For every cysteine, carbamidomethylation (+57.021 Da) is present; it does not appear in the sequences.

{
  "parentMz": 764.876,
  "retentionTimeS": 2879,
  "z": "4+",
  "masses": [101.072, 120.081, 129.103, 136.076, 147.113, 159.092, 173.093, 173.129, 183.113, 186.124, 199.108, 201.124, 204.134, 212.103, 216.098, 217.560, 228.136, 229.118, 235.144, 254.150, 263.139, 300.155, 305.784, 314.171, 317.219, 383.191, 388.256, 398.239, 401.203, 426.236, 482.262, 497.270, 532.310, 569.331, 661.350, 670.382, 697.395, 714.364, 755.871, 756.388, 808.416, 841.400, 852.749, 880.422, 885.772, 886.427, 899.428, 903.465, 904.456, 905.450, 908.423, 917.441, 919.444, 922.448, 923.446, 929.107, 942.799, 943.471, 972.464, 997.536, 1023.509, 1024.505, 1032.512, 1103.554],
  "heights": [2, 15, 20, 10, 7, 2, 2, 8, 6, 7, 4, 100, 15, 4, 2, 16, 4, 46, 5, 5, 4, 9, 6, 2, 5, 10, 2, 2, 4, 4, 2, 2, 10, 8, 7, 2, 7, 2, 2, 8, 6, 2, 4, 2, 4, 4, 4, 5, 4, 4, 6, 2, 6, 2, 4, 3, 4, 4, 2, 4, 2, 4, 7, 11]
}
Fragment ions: y(1) 147.113, y(2) 204.134, y(3) 317.219, y(4) 388.256, y(6) 532.310, y(7) 661.350, y(8) 808.416, y(10) 1023.509, y(17)(2+) 908.423, y(18)(2+) 972.464, y(26)(3+) 943.471, b(2) 229.118, b(3) 300.155, b(4) 401.203, b(16)(2+) 886.427, y(1)-H2O 129.103, y(2)-H2O 186.124, y(9)-NH3 919.444, y(17)-H2O(2+) 899.428, b(4)-H2O 383.191, b(5)-H2O 482.262, a(2) 201.124, AT internal 173.093, SQ internal 216.098, VY-CO internal 235.144, VY internal 263.139, imm. Q 101.072, imm. F 120.081, imm. Y 136.076
Assignment: DLATVYVDVLKDSGRDYVSQFEGSALGK with an aluminium ion in place of three protons (+23.958 Da); the site is not settled
Assignment confidence: 90%
Also possible: n/a

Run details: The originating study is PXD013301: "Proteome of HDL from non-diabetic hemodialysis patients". This sample is of Homo sapiens origin. Recorded for this sample: material: HDL from plasma; clinical group: healthy control (potential kidney donor). Peptides were produced with trypsin as the protease. Source instrument: Q Exactive.